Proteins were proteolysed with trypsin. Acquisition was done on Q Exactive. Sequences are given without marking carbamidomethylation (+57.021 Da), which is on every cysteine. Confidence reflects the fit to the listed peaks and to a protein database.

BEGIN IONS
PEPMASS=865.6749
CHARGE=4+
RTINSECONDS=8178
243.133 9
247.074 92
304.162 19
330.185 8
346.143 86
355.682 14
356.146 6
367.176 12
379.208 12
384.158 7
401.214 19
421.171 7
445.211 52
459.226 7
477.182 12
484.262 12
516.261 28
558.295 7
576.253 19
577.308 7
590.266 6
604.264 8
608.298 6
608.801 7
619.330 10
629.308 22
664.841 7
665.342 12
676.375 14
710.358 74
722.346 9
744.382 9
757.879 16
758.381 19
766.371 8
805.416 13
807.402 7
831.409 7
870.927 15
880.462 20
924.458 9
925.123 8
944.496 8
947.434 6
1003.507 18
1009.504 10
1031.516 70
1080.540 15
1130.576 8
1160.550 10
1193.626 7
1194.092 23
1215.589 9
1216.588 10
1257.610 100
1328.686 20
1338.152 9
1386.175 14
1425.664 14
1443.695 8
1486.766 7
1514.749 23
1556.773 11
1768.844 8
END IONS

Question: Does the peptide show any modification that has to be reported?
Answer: No reportable modification.

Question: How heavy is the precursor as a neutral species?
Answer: 3458.670 Da [(m/z − 1.00728) × 4].

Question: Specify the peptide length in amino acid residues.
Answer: Peptide length = 28 residues.

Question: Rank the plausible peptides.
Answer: DMVVMIPTWPLHRDPDLWPEPEEFKPER (0.99)

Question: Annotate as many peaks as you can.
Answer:
mz,ion
247.074,b2
304.162,y2
330.185,MVV internal
346.143,b3
356.146,EPE internal
401.214,y3
445.211,b4
459.226,y7-NH3 2+
516.261,y8 2+
576.253,b5
619.330,PLHRD internal
629.308,y10 2+
676.375,y5
722.346,y11 2+
805.416,y6
924.458,y22 3+
1031.516,y8
1160.550,y9
1194.092,y19 2+
1257.610,y10
1386.175,y22 2+
1443.695,y11
1556.773,y12
1768.844,y14

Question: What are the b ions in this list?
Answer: b2, b3, b4 and b5.